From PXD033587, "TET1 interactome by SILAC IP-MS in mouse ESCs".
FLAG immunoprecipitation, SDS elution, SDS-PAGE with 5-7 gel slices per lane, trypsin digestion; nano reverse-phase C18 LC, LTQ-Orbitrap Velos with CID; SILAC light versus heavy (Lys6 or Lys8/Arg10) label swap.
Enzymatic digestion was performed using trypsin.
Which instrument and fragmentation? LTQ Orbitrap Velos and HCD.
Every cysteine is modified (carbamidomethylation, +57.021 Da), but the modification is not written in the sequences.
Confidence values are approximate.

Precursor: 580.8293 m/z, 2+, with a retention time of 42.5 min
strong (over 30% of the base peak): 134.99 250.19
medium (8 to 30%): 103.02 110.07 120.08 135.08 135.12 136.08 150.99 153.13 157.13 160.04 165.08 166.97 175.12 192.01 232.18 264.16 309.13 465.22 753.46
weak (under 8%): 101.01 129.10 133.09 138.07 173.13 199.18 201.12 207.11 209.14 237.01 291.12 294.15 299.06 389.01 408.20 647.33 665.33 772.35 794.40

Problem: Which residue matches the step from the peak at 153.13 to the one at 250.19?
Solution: Observed difference: 97.06. Matching residue: proline (P). Residue mass: 97.05.

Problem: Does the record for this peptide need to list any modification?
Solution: Yes, it has a heavy SILAC label on K11.

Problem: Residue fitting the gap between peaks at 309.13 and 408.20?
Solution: Subtraction gives 99.07, which matches the residue mass of valine (V) (99.07).

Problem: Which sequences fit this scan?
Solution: NGHVGISFVPK(+6.02) (99%)

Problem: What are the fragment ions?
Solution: 110.07 imm. H, 120.08 imm. F, 135.12 y1-H2O, 153.13 y1, 232.18 y2-H2O, 250.19 y2, 291.12 b3-H2O, 309.13 b3, 408.20 b4, 465.22 b5, 647.33 b7-H2O, 665.33 b7, 753.46 y7, 794.40 b8-H2O

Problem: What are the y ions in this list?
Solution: y1, y2 and y7.